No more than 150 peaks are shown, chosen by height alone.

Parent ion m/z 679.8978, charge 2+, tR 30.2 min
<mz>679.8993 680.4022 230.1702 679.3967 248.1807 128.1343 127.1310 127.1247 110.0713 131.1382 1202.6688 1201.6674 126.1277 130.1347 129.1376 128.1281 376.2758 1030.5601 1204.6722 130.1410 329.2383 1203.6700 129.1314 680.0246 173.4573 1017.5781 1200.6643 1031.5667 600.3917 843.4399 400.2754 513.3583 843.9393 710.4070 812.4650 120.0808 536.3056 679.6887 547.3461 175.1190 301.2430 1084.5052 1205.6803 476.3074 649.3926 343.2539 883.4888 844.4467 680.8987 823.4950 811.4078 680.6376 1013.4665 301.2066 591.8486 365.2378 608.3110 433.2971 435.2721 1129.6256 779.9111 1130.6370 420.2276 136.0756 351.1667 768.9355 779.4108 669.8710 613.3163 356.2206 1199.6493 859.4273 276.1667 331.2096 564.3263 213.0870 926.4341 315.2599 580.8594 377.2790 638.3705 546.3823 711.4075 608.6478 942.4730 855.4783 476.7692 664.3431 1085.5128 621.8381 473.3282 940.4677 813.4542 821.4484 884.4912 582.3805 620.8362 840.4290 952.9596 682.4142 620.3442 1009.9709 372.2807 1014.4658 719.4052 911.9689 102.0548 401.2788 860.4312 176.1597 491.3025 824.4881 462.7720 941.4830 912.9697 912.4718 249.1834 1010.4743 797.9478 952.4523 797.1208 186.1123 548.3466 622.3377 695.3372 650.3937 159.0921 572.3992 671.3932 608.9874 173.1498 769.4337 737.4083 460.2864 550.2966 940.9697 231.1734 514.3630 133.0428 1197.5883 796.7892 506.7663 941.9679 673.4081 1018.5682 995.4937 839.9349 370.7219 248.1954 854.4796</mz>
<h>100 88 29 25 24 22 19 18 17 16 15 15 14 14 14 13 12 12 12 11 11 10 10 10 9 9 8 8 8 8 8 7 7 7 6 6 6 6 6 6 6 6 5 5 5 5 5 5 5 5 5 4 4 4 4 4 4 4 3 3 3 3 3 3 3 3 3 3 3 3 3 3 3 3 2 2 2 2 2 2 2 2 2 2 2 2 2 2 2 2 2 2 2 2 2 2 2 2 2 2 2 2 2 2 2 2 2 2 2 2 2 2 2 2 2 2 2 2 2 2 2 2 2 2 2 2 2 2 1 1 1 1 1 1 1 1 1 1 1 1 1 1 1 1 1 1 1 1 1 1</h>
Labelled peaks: 120.0808 imm F, 126.1277 reporter ion, 127.1247 reporter ion, 127.1310 reporter ion, 128.1281 reporter ion, 128.1343 reporter ion, 129.1314 reporter ion, 129.1376 reporter ion, 130.1347 reporter ion, 130.1410 reporter ion, 131.1382 reporter ion, 133.0428 imm C(cam), 136.0756 imm Y, 230.1702 tag ion, 231.1734 tag ion iso1, 301.2430 a1, 329.2383 b1, 376.2758 y1, 377.2790 y1 iso1, 476.3074 b2, 536.3056 y2, 547.3461 b3, 548.3466 b3 iso1, 649.3926 y3, 650.3937 y3 iso1, 671.3932 precursor-NH3 2+, 679.8993 precursor 2+, 680.4022 precursor 2+ iso1, 680.8987 precursor 2+ iso2, 682.4142 a4, 710.4070 b4, 711.4075 b4 iso1, 812.4650 y4, 823.4950 b5, 883.4888 y5, 884.4912 y5 iso1, 1030.5601 y6, 1031.5667 y6 iso1
Putative peptide: (tmt)-VFAYLC(cam)K(tmt) (near certain, 99%)
Molecular formula: C59[13C]8H105N11[15N]2O14S; Share of listed intensity explained: 54%; Bonds covered: 6 of 6; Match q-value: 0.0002; Source protein: Centrosomal protein of 70 kDa (CEP70, Q8NHQ1); Residues: 196-202; Organism: Homo sapiens; Neutral mass: 1357.781 Da; Order not shown by the fragments: none

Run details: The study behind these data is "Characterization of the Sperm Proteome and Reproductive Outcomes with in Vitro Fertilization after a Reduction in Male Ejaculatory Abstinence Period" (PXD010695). Derived from Homo sapiens. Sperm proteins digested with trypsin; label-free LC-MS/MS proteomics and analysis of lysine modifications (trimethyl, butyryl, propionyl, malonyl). Recorded for this sample: material: sperm from semen; clinical group: normal. Peptides were produced with trypsin as the protease. The instrument was Orbitrap Fusion, and the fragmentation method was HCD.